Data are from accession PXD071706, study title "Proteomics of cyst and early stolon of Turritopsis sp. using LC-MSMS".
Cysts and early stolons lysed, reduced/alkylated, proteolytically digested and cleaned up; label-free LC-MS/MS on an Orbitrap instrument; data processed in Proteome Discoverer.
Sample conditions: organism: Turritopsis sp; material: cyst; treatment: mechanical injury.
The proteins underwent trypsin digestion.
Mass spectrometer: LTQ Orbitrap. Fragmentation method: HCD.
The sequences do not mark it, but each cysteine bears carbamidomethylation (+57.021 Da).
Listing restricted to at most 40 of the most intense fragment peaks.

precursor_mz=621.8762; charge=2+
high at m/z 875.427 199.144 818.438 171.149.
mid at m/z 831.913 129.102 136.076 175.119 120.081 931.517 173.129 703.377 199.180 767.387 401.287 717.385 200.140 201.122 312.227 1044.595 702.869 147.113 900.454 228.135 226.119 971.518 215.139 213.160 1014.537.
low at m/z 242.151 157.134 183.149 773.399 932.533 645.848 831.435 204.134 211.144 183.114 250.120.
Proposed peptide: VVIITGANTGIGK
Posterior probability: 0.99
Competing matches: none
PTMs: none | Molecular formula: C55H99N15O17 | Theoretical neutral mass: 1241.7343 Da | Bonds covered: 6 of 12 | Order not fixed by the main ion series: G6-I11
Assigned peaks:
199.144	b2
818.438	y9
171.149	a2
129.102	y1-H2O
931.517	y10
717.385	y8
312.227	b3
1044.595	y11
147.113	y1
228.135	internal GIG
204.134	y2